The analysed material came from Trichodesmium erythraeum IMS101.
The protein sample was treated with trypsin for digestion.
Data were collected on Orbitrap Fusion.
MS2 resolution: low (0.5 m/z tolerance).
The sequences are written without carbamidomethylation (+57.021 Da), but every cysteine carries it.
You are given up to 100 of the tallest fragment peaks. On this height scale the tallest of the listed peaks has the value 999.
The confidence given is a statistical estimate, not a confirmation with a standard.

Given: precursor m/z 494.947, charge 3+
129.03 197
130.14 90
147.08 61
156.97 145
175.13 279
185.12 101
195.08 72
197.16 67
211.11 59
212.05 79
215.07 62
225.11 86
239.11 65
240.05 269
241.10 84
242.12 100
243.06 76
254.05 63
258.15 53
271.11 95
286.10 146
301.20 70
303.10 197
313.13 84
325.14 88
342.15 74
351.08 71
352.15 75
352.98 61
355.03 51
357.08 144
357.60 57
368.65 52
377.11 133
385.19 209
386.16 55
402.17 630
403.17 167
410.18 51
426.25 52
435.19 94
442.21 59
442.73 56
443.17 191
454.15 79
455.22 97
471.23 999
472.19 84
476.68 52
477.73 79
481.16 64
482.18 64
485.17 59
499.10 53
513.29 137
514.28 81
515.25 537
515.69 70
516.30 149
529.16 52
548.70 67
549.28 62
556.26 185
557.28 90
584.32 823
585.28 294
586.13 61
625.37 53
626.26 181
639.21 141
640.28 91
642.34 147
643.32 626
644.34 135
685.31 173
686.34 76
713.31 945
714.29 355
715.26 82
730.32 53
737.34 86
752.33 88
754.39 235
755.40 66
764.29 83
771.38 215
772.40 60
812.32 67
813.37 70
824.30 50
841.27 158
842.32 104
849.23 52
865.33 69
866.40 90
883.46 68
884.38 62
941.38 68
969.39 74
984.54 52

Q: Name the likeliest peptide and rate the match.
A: QQLETGIAEKPLR - very strong, 99%

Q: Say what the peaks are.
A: [(156.97, "y1-H2O"), (175.13, "y1"), (240.05, "b2-NH3"), (271.11, "y2-NH3"), (342.15, "a3"), (352.15, "b3-H2O"), (357.08, "y6²⁺"), (385.19, "y3"), (386.16, "y3+i"), (442.21, "y8²⁺"), (471.23, "a4"), (481.16, "b4-H2O"), (499.10, "b4"), (513.29, "y4"), (639.21, "b6-H2O"), (642.34, "y5"), (713.31, "y6"), (714.29, "y6+i"), (752.33, "b7-H2O"), (841.27, "b8"), (842.32, "b8+i"), (883.46, "y8"), (984.54, "y9")]

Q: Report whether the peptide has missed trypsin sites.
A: Missed sites: 0.

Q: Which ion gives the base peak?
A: The annotation at m/z 471.23 is a4, which stands for the first 4 residues (QQLE), charge 1+, minus CO.

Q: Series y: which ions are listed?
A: y1, y3, y4, y5, y6, y8 and y9.